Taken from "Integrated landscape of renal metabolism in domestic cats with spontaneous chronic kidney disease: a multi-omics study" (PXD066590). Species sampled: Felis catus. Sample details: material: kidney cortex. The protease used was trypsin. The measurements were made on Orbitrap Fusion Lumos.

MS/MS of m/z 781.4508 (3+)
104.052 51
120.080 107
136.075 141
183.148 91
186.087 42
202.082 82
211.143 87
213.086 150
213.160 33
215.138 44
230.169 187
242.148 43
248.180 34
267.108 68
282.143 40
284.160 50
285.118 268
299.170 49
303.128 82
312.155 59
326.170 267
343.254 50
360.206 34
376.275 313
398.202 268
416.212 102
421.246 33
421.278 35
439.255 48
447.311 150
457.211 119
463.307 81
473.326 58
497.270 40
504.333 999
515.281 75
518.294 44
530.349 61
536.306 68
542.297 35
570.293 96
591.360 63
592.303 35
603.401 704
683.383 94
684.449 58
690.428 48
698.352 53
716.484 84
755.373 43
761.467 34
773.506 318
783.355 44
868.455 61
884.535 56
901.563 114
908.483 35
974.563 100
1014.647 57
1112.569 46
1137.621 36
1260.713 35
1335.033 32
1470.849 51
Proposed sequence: NSTIVFPLPIDMLQGIVGAK(tmt) (99%)
PTMs: a TMT 6/10/11-plex tag on K20; Calculated monoisotopic mass: 2341.3282 Da; Precursor error: +1.0 ppm; Share of listed intensity explained: 76%; Bond coverage: 14 of 19; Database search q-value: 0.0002; Protein match: Band 7 domain-containing protein (STOM, A0ABI7WYG0); Protein's organism: Felis catus
Fragment ions:
104.052 51 immonium M
120.080 107 immonium F
136.075 141 ?
183.148 91 internal PL-CO
186.087 42 internal QG
202.082 82 b2
211.143 87 internal PL
213.086 150 ?
213.160 33 internal IV
215.138 44 internal TI
230.169 187 tag ion
242.148 43 internal LQ
248.180 34 ?
267.108 68 ?
282.143 40 ?
284.160 50 ?
285.118 268 b3-H2O
299.170 49 internal LQG
303.128 82 b3
312.155 59 ?
326.170 267 internal PID
343.254 50 ?
360.206 34 ?
376.275 313 y1
398.202 268 b4-H2O
416.212 102 b4
421.246 33 ?
421.278 35 internal PLPI
439.255 48 internal LPID
447.311 150 y2
457.211 119 internal PIDM
463.307 81 ?
473.326 58 ?
497.270 40 b5-H2O
504.333 999 y3
515.281 75 b5
518.294 44 ?
530.349 61 ?
536.306 68 internal PLPID
542.297 35 ?
570.293 96 internal PIDML
591.360 63 ?
592.303 35 ?
603.401 704 y4
683.383 94 ?
684.449 58 ?
690.428 48 ?
698.352 53 internal PIDMLQ
716.484 84 y5
755.373 43 ?
761.467 34 ?
773.506 318 y6
783.355 44 ?
868.455 61 ?
884.535 56 y7-NH3
901.563 114 y7
908.483 35 ?
974.563 100 ?
1014.647 57 y8
1112.569 46 ?
1137.621 36 ?
1260.713 35 y10
1335.033 32 ?
1470.849 51 y12